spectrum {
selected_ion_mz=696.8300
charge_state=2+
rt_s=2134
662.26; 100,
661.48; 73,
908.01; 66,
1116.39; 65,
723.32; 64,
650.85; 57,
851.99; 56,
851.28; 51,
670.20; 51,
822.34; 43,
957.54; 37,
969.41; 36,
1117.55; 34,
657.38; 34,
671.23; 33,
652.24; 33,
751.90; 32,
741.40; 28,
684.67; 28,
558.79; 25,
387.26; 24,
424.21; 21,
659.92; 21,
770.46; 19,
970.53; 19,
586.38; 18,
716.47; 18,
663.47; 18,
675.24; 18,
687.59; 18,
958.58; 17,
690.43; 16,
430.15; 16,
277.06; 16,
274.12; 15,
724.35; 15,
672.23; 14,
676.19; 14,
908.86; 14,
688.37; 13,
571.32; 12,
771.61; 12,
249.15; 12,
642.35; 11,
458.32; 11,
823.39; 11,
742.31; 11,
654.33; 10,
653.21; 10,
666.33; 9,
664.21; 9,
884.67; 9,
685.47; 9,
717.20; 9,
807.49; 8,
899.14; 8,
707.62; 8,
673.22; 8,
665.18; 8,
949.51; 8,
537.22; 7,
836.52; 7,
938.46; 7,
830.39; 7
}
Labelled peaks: 537.22: y5, 652.24: y6, 723.32: y7, 822.34: y8, 969.41: y9, 1116.39: y10, 558.79: y10++, 277.06: b2, 424.21: b3, 571.32: b4, 670.20: b5, 741.40: b6, 274.12: y3-NH3, 249.15: a2, 642.35: a5, 653.21: y6 isotope, 724.35: y7 isotope, 742.31: b6 isotope, 823.39: y8 isotope, 970.53: y9 isotope, 1117.55: y10 isotope
Top candidate: YLFFVADMDSGK
Confidence: 99%
Competing matches: none in contention
Elemental formula: C65H93N13O19S
Bond coverage: 6 of 11
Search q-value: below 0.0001
Protein: Endolytic murein transglycosylase (mltG, A0AAC9W284)
Stretches of unproven order: Y1-L2, M8-K12

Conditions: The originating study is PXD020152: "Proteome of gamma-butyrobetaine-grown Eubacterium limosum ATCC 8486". The sample under study is from Eubacterium limosum. Cells lysed (RIPA, urea/thiourea), TCA precipitated, reduced, alkylated, trypsin digested; online 2D LC (high-pH C18 in 8 fractions, then low-pH C18) on Orbitrap Fusion, data-dependent MS/MS. Recorded for this sample: strain: ATCC 8486; genome: CP019962.1; material: cells; treatment: gamma-butyrobetaine as growth substrate; dose: 50 mM; medium: defined anaerobic low salt medium. Proteolytic enzyme: trypsin. Data acquired on Orbitrap Fusion. Expect fragment mass errors of up to 0.5 m/z.